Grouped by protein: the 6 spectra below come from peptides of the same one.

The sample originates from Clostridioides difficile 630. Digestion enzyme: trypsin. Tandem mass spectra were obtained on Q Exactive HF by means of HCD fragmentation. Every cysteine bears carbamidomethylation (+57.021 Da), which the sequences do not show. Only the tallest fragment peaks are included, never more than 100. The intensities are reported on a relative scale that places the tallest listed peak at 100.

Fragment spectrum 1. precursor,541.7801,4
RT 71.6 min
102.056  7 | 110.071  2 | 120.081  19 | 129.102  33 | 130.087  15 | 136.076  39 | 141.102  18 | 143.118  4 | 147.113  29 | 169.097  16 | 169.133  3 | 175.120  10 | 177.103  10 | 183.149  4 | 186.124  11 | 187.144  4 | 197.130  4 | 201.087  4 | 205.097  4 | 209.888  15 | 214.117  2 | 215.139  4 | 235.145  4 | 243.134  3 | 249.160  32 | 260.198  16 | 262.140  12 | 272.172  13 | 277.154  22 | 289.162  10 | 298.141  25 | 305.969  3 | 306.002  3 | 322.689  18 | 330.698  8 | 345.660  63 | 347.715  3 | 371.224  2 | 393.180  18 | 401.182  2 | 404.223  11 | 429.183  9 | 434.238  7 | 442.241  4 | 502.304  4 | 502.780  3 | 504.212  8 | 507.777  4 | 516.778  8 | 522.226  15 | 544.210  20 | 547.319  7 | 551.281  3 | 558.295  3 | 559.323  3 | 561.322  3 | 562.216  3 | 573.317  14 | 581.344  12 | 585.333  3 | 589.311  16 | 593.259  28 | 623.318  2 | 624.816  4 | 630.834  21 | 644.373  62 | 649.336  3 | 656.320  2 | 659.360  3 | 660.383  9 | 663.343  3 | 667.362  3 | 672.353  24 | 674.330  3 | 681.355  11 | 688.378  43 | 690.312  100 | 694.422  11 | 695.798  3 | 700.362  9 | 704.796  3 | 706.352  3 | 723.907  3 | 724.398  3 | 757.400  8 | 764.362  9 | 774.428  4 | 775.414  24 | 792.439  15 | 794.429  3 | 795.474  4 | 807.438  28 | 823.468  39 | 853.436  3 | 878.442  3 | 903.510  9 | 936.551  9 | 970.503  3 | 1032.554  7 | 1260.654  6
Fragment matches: 147.11 y1 +K; 262.14 y2 +D; 393.18 y3 +M; 522.23 y4 +E; 593.26 y5 +A; 690.31 y6 +P; 345.66 y6++; 442.24 b4; 589.31 b5 +F; 688.38 b6 +V; 775.41 b7 +S; 903.51 b8 +K; 1032.55 b9 +E; 516.78 b9++; 573.32 b10++ +L; 1260.65 b11 +D; 630.83 b11++; 681.36 b12++ +T; 129.10 y1-H2O; 130.09 y1-NH3; 504.21 y4-H2O; 757.40 b7-H2O; 507.78 b9-H2O++; 672.35 b12-H2O++; 143.12 a2; 660.38 a6; 141.10 PA-CO internal; 169.10 PA internal; 187.14 TL-CO internal; 197.13 TL-H2O internal; 201.09 AE internal; 215.14 TL internal; 243.13 EL internal; 298.14 PAE internal; 429.18 PAEM internal; 544.21 PAEMD internal; 102.06 immonium E; 120.08 immonium F
Top candidate: AVRDFVSKELDTLPAEMDK, 99%

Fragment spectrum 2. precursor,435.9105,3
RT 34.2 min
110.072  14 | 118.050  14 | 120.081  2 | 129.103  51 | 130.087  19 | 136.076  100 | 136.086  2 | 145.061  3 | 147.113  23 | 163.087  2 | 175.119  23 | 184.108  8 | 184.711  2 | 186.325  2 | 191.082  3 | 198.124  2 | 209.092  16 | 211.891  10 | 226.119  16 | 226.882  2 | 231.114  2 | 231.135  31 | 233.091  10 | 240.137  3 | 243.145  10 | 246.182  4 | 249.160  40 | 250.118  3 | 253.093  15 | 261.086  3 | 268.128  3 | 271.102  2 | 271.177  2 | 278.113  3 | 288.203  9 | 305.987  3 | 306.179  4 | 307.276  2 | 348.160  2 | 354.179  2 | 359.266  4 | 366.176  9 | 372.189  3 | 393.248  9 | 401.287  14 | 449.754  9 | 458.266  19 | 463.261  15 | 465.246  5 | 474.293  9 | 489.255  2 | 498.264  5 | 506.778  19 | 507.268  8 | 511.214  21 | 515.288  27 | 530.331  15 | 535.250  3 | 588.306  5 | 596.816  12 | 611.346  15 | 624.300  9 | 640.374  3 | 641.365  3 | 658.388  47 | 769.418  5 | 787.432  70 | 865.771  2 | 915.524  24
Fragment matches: 175.12 y1 +R; 288.20 y2 +L; 401.29 y3 +L; 530.33 y4 +E; 658.39 y5 +Q; 787.43 y6 +E; 915.52 y7 +K; 458.27 y7++; 515.29 y8++ +N; 596.82 y9++ +Y; 271.18 y2-NH3; 640.37 y5-H2O; 641.37 y5-NH3; 769.42 y6-H2O; 449.75 y7-NH3++; 506.78 y8-NH3++; 588.31 y9-NH3++; 249.16 a2; 243.15 NK internal; 250.12 YN-CO internal; 278.11 YN internal; 354.18 NKE-H2O internal; 372.19 NKE internal; 535.25 YNKE internal; 136.08 immonium Y
Top candidate: LYNKEQELLR, 99%

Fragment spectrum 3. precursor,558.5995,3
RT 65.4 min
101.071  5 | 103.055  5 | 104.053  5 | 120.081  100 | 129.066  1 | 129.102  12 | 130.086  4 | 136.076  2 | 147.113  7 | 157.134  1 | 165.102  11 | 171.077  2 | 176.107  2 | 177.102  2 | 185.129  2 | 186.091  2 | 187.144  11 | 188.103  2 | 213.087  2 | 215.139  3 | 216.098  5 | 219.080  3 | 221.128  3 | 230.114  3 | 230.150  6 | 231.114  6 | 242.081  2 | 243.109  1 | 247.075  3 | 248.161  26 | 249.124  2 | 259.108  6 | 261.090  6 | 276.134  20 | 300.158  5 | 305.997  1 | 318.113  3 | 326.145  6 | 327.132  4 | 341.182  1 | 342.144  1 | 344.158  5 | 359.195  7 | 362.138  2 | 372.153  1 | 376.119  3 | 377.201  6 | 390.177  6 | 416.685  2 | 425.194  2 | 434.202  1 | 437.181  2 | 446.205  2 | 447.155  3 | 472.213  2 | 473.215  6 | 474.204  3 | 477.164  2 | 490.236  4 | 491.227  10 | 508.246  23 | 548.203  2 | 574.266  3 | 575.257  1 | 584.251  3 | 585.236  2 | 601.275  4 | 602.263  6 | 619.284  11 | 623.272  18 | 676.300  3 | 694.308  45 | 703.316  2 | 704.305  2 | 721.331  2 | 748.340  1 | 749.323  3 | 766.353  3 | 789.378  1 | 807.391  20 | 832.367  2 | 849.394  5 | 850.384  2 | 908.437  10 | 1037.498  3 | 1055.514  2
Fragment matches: 147.11 y1 +K; 248.16 y2 +T; 377.20 y3 +E; 508.25 y4 +M; 623.27 y5 +D; 694.31 y6 +A; 807.39 y7 +I; 908.44 y8 +T; 1055.51 y9 +F; 276.13 b2 +FQ; 390.18 b3 +N; 491.23 b4 +T; 619.28 b5 +Q; 766.35 b6 +F; 129.10 y1-H2O; 130.09 y1-NH3; 230.15 y2-H2O; 359.20 y3-H2O; 490.24 y4-H2O; 676.30 y6-H2O; 789.38 y7-H2O; 446.21 y8-NH3++; 1037.50 y9-H2O; 259.11 b2-NH3; 473.22 b4-H2O; 601.28 b5-H2O; 602.26 b5-NH3; 748.34 b6-H2O; 749.32 b6-NH3; 849.39 b7-H2O; 157.13 IA-CO internal; 185.13 IA internal; 187.14 TI-CO internal; 188.10 NT-CO internal; 215.14 TI internal; 216.10 NT internal; 219.08 DM-CO internal; 221.13 FT-CO internal; 230.11 TQ internal; 231.11 FT-H2O internal; 243.11 QN internal; 247.08 DM internal; 249.12 FT internal; 261.09 ME internal; 300.16 IAD internal; 318.11 ADM internal; 326.15 QNT-H2O internal; 344.16 QNT internal; 362.14 MET internal; 376.12 DME internal; 447.16 ADME internal; 472.21 QNTQ internal; 477.16 DMET internal; 101.07 immonium Q; 104.05 immonium M; 120.08 immonium F
Top candidate: FQNTQFTIADMETK, 99%

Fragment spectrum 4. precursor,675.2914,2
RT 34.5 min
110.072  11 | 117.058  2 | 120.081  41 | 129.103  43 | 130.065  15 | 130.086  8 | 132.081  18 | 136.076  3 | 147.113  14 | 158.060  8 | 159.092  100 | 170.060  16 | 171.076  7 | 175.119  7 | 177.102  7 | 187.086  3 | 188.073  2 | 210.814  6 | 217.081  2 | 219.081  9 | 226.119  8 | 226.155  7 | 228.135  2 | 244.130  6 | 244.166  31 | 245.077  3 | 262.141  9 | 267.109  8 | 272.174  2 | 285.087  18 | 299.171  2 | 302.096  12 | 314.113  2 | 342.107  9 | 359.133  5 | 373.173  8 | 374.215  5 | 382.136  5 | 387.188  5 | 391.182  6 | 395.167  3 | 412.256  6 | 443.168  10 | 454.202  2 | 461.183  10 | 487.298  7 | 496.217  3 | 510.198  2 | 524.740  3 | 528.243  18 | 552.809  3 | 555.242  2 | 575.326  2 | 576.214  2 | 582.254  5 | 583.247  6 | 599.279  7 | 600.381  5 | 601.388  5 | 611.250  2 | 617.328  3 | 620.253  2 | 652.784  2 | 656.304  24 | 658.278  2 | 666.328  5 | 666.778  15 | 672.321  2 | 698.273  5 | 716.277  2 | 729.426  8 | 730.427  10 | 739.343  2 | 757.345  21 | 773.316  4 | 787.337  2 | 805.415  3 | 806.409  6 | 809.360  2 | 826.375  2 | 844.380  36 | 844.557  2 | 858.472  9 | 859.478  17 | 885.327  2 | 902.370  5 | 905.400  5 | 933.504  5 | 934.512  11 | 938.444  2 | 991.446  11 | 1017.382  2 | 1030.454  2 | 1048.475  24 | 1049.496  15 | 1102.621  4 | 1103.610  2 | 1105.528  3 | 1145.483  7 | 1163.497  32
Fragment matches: 147.11 y1 +K; 262.14 y2 +D; 391.18 y3 +E; 528.24 y4 +H; 599.28 y5 +A; 656.30 y6 +G; 757.35 y7 +T; 844.38 y8 +S; 991.45 y9 +F; 1048.48 y10 +G; 524.74 y10++; 1163.50 y11 +D; 582.25 y11++; 359.13 b3 +WDG; 129.10 y1-H2O; 130.09 y1-NH3; 244.13 y2-H2O; 373.17 y3-H2O; 739.34 y7-H2O; 826.38 y8-H2O; 1030.45 y10-H2O; 1145.48 y11-H2O; 666.78 precursor-NH3++; 217.08 ED-CO internal; 245.08 ED internal; 267.11 HE internal; 382.14 HED internal; 395.17 GAHE internal; 110.07 immonium H; 120.08 immonium F; 159.09 immonium W
Top candidate: WDGFSTGAHEDK, 99%

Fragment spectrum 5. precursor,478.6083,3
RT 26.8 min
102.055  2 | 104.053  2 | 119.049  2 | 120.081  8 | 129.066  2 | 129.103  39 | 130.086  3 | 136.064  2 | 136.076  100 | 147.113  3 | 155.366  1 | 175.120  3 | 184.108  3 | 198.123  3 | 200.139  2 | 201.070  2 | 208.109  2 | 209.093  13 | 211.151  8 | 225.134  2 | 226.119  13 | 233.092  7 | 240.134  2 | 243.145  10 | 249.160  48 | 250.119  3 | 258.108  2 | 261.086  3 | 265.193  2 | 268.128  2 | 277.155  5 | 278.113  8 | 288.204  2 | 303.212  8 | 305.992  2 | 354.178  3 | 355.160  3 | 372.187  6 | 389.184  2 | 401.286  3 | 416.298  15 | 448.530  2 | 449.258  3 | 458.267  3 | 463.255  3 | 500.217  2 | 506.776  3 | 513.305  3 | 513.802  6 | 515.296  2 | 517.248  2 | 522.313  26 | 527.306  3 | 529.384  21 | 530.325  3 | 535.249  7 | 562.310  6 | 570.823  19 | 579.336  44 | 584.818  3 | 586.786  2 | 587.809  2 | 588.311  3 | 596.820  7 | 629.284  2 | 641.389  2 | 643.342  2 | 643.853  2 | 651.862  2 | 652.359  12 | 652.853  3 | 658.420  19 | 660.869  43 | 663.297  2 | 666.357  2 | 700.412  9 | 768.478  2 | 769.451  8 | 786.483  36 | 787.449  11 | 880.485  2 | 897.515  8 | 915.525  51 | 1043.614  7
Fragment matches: 147.11 y1 +K; 303.21 y2 +R; 416.30 y3 +L; 529.38 y4 +L; 265.19 y4++; 658.42 y5 +E; 786.48 y6 +Q; 915.53 y7 +E; 458.27 y7++; 1043.61 y8 +K; 522.31 y8++; 579.34 y9++ +N; 660.87 y10++ +Y; 277.16 b2 +LY; 129.10 y1-H2O; 130.09 y1-NH3; 200.14 y3-NH3++; 641.39 y5-NH3; 768.48 y6-H2O; 769.45 y6-NH3; 897.52 y7-H2O; 449.26 y7-H2O++; 513.31 y8-H2O++; 513.80 y8-NH3++; 570.82 y9-NH3++; 651.86 y10-H2O++; 652.36 y10-NH3++; 249.16 a2; 243.15 NK internal; 250.12 YN-CO internal; 258.11 EQ internal; 278.11 YN internal; 354.18 NKE-H2O internal; 372.19 NKE internal; 535.25 YNKE internal; 102.06 immonium E; 136.08 immonium Y
Top candidate: LYNKEQELLRK, 99%

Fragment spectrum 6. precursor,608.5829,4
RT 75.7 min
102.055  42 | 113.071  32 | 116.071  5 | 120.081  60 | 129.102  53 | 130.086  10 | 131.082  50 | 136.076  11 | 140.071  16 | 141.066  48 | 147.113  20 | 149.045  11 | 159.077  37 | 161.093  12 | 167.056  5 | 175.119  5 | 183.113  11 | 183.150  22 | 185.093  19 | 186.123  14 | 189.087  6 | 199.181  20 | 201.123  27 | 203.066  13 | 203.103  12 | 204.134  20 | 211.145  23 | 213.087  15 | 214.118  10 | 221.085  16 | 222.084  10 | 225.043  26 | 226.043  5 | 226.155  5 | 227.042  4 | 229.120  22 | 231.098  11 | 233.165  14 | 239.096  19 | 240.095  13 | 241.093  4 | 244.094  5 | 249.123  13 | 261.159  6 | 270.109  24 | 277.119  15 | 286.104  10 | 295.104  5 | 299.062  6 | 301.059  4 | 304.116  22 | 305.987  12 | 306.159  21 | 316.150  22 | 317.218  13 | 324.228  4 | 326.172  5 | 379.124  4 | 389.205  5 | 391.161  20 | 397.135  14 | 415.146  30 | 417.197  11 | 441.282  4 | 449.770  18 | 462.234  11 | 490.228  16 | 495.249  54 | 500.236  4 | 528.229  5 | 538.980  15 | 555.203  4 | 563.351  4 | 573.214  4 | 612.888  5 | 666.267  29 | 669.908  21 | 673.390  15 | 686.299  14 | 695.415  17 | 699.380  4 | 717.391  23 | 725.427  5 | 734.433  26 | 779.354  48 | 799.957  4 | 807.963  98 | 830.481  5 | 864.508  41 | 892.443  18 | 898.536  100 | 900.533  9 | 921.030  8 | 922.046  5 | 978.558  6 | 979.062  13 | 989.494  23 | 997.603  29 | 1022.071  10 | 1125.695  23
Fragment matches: 147.11 y1 +K; 204.13 y2 +G; 317.22 y3 +L; 673.39 y6 +ENL; 898.54 y8 +PK; 449.77 y8++; 997.60 y9 +V; 1125.70 y10 +K; 563.35 y10++; 612.89 y11++ +V; 669.91 y12++ +N; 734.43 y13++ +E; 807.96 y14++ +F; 538.98 y14+++; 864.51 y15++ +I; 921.03 y16++ +L; 978.56 y17++ +D; 1022.07 y18++ +S; 159.08 b2 +GT; 129.10 y1-H2O; 130.09 y1-NH3; 186.12 y2-H2O; 725.43 y13-H2O++; 141.07 b2-H2O; 270.11 b3-H2O; 573.21 b6-H2O; 686.30 b7-H2O; 131.08 a2; 161.09 TS-CO internal; 189.09 TS internal; 203.07 SD internal; 203.10 TE-CO internal; 213.09 TE-H2O internal; 214.12 NV internal; 226.16 PK internal; 231.10 TE internal; 233.17 IF-CO internal; 244.09 EN internal; 249.12 FE-CO internal; 261.16 IF internal; 277.12 FE internal; 286.10 TSD-H2O internal; 304.12 TSD internal; 316.15 SDL internal; 391.16 FEN internal; 417.20 TSDL internal; 441.28 NVKV internal; 490.23 FENV internal; 102.06 immonium E; 120.08 immonium F; 979.06 y17++ isotope
Top candidate: GTETSDLIFENVKVPKENLLGK, 99%
Probable co-eluting peptide: LDPLLNMDMR/2 at m/z 609.31, with 175.12 y1; 229.12 b2; 306.16 y2; 326.17 b3; 666.27 y5; 779.35 y6; 892.44 y7; 989.49 y8

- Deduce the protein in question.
  Acyl-CoA dehydrogenase, short-chain specific (acdB, Q188I5).

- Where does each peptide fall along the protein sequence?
  LYNKEQELLR (2-11), LYNKEQELLRK (2-12), AVRDFVSKELDTLPAEMDK (13-31), WDGFSTGAHEDK (188-199), GTETSDLIFENVKVPKENLLGK (204-225), FQNTQFTIADMETK (276-289).

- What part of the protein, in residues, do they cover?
  21%, that is 78 of 377 residues.